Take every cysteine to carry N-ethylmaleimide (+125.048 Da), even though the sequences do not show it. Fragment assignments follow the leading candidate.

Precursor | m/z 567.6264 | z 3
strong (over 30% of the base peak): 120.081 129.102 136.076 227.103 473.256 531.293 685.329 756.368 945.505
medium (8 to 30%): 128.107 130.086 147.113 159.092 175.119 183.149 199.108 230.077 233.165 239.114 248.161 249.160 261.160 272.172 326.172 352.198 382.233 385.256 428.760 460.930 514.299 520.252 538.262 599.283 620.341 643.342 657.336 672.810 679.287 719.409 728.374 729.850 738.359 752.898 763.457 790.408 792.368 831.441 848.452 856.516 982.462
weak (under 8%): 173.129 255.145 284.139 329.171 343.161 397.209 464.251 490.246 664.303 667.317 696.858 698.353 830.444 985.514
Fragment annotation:
147.113	y1
248.161	y2
620.341	y5
719.409	y6
848.452	y7
945.505	y8
473.256	y8^2+
239.114	b2
352.198	b3
538.262	b5
685.329	b6
756.368	b7
982.462	b9
129.102	y1-18
130.086	y1-17
531.293	y4-18
830.444	y7-18
464.251	y8-18^2+
520.252	b5-18
667.317	b6-18
738.359	b7-18
657.336	a6
728.374	a7
199.108	int(PE-28)
227.103	int(PE)
326.172	int(PEV)
397.209	int(APEV)
599.283	int(PEVAW(+15.99))
698.353	int(PEVAW(+15.99)V)
120.081	immonium F
159.092	immonium W
Ranking:
1. THIADFAPEVAW(+15.99)VTK [0.70]
2. something unlisted [0.30]
Measured neutral mass: 1699.857 Da

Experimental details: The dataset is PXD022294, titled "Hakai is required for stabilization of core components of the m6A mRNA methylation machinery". The material is from Drosophila melanogaster. Sample details: strain: S2R+; material: cells; genotype: control knockdown (lacZ dsRNA). Peptides were produced with trypsin as the protease. The spectra come from Q Exactive Plus, and fragmentation was by HCD.